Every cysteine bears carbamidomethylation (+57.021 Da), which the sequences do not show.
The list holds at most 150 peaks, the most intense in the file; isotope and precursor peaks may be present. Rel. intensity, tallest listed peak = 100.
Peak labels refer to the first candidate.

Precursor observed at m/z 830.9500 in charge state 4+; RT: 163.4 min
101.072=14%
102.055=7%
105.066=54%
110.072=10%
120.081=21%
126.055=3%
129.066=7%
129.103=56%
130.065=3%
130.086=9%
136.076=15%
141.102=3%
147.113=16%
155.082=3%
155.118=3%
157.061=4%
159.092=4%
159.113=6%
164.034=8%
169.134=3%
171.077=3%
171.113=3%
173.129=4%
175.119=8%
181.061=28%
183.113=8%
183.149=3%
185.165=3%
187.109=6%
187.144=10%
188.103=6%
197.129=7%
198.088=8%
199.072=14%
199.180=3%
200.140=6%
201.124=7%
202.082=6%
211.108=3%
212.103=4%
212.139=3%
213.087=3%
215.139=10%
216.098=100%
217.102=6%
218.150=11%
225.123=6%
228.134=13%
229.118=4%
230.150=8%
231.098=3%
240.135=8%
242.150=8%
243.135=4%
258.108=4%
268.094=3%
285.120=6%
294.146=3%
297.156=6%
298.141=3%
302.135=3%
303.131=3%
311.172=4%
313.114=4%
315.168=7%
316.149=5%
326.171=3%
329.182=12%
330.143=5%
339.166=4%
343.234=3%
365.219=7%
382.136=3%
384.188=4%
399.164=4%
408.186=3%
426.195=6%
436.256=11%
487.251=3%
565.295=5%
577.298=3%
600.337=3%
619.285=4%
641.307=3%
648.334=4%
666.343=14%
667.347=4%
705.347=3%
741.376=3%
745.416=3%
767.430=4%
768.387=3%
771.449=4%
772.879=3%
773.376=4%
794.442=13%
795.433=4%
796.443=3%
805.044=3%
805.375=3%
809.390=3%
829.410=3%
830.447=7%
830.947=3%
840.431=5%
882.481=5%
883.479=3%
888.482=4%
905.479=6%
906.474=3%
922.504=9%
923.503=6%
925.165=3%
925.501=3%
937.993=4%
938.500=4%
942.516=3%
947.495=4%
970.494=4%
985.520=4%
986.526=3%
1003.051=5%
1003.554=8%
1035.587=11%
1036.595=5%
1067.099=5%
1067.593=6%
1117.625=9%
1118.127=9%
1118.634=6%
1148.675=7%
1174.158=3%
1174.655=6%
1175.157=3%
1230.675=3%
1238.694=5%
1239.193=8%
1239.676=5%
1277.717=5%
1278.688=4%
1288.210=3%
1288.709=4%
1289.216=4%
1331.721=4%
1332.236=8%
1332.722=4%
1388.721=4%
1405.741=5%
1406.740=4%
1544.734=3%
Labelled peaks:
ion	m/z
Q immonium	101.072
E immonium	102.055
F immonium	120.081
y1-H2O	129.103
y1-NH3	130.086
y1	147.113
internal SV-CO	159.113
y3++	183.113
internal SV	187.109
internal IT-CO	187.144
a2	188.103
internal IT-H2O	197.129
b2-H2O	198.088
b2-NH3	199.072
y2-H2O	200.140
y2-NH3	201.124
internal NS	202.082
internal VE-H2O	211.108
internal TK-H2O	212.139
internal TE-H2O	213.087
internal IT	215.139
b2	216.098
b2 iso1	217.102
y2	218.150
internal EI-H2O	225.123
internal LN	228.134
internal VE	229.118
internal TK	230.150
internal TE	231.098
internal QL	242.150
internal EI	243.135
internal QE	258.108
internal SQS-H2O	285.120
internal LNS-H2O	297.156
internal SVE-H2O	298.141
internal TEA	302.135
internal SQS	303.131
b3-H2O	311.172
internal LNS	315.168
internal SVE	316.149
b3	329.182
internal NSQ	330.143
internal ITK	343.234
y3	365.219
b4-NH3	426.195
y4	436.256
internal QTEK	487.251
y5	565.295
y6-H2O	648.334
y6	666.343
y6 iso1	667.347
y19+++	745.416
y13++	767.430
y7	794.442
y15++	882.481
y8-NH3	905.479
y8	922.504
y8 iso1	923.503
y16-NH3++	937.993
y16-NH3++ iso1	938.500
y17++	1003.051
y17++ iso1	1003.554
y9	1035.587
y9 iso1	1036.595
y18++	1067.099
y18++ iso1	1067.593
y19++	1117.625
y19++ iso1	1118.127
y19++ iso2	1118.634
y10	1148.675
y20++	1174.158
y20++ iso1	1174.655
y20++ iso2	1175.157
y21++	1238.694
y21++ iso1	1239.193
y11	1277.717
y22++	1288.210
y22++ iso1	1288.709
y22++ iso2	1289.216
y23++	1331.721
Call: SQLNSQSVEITKLQTEKQELLQKTEAFAK isolated at M+1
Confidence in the match: 0.90
Modifications: none | Monoisotopic mass: 3318.7671 Da | Matched intensity: 65% | Source protein: General vesicular transport factor p115 (USO1, O60763) | Taxon: Homo sapiens | Residues whose order the peaks leave open: S1-Q2, N4-Q6, L13-Q14, T15-E16, K17-Q18

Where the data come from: The biological material was derived from Homo sapiens. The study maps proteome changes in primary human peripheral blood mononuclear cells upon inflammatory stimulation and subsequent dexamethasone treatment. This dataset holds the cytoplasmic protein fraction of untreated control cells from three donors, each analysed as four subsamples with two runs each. Sample conditions: material: peripheral blood mononuclear cells; treatment: untreated control; extract: cytoplasmic proteins; method: LC-MS/MS, Q Exactive. Proteins were cut into peptides with trypsin. Ions fragmented via HCD.